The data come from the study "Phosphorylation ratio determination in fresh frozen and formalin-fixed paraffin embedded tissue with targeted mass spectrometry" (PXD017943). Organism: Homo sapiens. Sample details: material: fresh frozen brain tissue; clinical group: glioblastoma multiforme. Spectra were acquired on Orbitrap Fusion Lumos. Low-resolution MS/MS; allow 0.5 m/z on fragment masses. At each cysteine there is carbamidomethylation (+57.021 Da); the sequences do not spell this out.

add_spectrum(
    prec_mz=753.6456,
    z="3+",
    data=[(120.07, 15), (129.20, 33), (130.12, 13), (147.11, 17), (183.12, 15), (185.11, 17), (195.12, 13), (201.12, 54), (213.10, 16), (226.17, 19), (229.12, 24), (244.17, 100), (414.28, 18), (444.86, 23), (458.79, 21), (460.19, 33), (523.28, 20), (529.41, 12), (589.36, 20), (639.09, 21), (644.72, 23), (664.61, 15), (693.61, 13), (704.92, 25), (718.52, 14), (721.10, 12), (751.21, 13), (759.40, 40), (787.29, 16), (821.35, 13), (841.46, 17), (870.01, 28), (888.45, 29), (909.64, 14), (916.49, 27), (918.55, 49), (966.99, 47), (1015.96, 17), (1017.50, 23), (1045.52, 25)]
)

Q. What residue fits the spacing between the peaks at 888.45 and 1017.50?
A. They sit 129.05 apart, and that matches glutamate (E) (residue mass 129.04).

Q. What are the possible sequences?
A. EVPPPPAEES[Phospho]EEEDDDGLPK
Estimated confidence: confident, 99%

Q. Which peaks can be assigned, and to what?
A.
ion	m/z
y1+	147.11
y2+	244.17
y4+	414.28
y5+	529.41
y7+	759.40
y8+	888.45
y8++	444.86
y9+	1017.50
y18++	1015.96
b2+	229.12
b13++	751.21
y1-H2O+	129.20
y2-H2O+	226.17
y15-H3PO4++	821.35
y16-H3PO4++	870.01
y18-H3PO4++	966.99
a2+	201.12
a6+	589.36
y17-H3PO4++ or y16++	918.55
parent-H3PO4+++	721.10